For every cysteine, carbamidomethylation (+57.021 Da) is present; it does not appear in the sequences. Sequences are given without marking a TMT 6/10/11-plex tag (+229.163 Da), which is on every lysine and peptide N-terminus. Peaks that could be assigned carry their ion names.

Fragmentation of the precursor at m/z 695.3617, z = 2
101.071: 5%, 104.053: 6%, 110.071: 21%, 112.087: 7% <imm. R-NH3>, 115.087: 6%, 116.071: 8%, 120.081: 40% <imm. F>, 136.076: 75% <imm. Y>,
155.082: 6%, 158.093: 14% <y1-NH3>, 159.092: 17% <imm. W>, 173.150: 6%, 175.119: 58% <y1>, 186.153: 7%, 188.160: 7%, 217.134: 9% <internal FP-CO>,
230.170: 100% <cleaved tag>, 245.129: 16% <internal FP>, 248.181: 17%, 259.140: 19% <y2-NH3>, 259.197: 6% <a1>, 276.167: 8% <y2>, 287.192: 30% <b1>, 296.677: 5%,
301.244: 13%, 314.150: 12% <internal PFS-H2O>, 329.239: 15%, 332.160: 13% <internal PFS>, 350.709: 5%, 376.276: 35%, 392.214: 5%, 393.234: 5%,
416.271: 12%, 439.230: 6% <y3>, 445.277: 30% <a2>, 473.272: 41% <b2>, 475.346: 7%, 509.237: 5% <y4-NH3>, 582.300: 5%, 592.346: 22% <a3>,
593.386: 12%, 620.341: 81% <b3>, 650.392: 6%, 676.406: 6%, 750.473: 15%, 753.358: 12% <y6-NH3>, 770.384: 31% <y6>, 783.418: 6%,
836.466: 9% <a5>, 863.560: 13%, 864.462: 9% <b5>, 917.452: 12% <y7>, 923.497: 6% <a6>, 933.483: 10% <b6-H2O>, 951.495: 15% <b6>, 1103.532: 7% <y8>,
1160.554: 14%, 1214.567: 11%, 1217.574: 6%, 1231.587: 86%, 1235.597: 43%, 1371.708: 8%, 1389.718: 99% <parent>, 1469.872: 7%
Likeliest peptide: GWFPFSYTR (prob. 99%)
Calculated mass: 1388.7080 Da | Precursor mass error: +0.6 ppm | Share of listed intensity explained: 66% | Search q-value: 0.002 | Order not shown by the fragments: P4-F5

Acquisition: Source species: Homo sapiens. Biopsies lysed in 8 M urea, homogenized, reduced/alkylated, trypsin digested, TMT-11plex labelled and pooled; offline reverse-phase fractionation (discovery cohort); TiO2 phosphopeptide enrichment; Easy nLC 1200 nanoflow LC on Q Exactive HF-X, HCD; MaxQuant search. The protease used was trypsin. The experiment used Q Exactive HF-X as its mass spectrometer. Where isotope peaks gave a fragment's charge, it was converted to its singly charged m/z.